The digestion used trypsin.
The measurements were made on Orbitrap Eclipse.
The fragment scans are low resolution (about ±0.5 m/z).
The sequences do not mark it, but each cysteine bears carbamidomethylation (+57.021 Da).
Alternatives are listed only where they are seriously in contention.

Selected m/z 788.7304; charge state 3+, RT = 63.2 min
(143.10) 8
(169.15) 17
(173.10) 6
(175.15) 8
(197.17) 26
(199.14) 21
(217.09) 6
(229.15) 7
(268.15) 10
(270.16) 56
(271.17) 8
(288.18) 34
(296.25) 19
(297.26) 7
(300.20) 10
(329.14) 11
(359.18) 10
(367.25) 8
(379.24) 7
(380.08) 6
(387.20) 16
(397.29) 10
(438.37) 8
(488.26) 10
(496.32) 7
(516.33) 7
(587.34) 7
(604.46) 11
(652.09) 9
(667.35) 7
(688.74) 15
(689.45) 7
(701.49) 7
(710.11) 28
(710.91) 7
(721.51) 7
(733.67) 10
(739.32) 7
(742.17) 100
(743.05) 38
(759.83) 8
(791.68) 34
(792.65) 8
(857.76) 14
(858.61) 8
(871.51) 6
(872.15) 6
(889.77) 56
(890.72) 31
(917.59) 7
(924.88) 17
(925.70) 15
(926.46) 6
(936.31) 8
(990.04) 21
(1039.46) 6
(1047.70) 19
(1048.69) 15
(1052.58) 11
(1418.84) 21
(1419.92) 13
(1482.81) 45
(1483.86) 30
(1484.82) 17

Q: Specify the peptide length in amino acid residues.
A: The peptide has 22 residues.

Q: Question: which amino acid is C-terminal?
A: R (arginine).

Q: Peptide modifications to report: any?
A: Yes, record oxidation on M19.

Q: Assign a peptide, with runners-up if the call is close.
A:
1. DTAVEAPVVPYGLQSVAAM(ox)HHR 0.99

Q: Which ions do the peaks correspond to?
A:
175.15 y1
199.14 b2-18
217.09 b2
270.16 b3-18
288.18 b3
359.18 a4
387.20 b4
488.26 a5
516.33 b5
587.34 b6
667.35 y5
742.17 y13^2
791.68 y14^2
889.77 y16^2
1039.46 y19^2
1052.58 y9
1482.81 y13
1483.86 y13 iso1

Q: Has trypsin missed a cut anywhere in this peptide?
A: Count: 0.

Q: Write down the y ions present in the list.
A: y1, y5, y9, y13, y14, y16 and y19.

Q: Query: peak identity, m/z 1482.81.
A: m/z 1482.81 is identified as y13, representing the last 13 residues (PYGLQSVAAMHHR), charge 1+.